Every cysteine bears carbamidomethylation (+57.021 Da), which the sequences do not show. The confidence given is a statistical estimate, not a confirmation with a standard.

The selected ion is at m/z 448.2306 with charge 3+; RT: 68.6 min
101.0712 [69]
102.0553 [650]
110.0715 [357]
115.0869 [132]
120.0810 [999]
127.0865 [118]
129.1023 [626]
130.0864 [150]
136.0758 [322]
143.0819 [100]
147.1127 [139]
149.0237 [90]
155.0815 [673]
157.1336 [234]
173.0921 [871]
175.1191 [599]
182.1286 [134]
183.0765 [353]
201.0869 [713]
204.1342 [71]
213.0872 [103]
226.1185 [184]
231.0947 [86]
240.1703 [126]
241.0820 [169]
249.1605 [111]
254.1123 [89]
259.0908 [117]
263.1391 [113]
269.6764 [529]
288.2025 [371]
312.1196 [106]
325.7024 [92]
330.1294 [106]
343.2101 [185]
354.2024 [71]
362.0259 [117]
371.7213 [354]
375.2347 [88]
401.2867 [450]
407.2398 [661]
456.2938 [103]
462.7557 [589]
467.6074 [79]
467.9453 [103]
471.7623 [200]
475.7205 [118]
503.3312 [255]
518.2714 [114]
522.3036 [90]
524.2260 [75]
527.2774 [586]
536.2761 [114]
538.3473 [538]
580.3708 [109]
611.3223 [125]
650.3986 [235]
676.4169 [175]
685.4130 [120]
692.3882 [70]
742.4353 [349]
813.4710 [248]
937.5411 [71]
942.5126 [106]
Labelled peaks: y1 = 175.1191; y2 = 288.2025; y3 = 401.2867; y4 = 538.3473; y4²⁺ = 269.6764; y5 = 685.4130; y5²⁺ = 343.2101; y6 = 742.4353; y6²⁺ = 371.7213; y7 = 813.4710; y7²⁺ = 407.2398; y8 = 942.5126; y8²⁺ = 471.7623; b2 = 201.0869; y8-H2O²⁺ = 462.7557; y9-H2O²⁺ = 527.2774; b2-H2O = 183.0765; b3-H2O = 254.1123; a1 = 102.0553; a2 = 173.0921; int(AA-CO) = 115.0869; int(AA) = 143.0819; int(EE-H2O) = 241.0820; int(EE) = 259.0908; int(AEE-H2O) = 312.1196; int(AEE) = 330.1294; immonium H = 110.0715; immonium F = 120.0810
Peptide call: EAAEEAGFHILR (near certain, 99%)
PTMs: none
Calculated monoisotopic mass: 1341.6677 Da
Matched intensity: 66%
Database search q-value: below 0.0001
Protein: Heat shock 70 kDa protein 14 (NEMVEDRAFT_v1g79267, A7RF55)
Taxon: Nematostella vectensis
Observed mass: 1341.670 Da

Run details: Sample from Nematostella vectensis. The digest was prepared with trypsin. MS instrument: Q Exactive | fragmentation: HCD.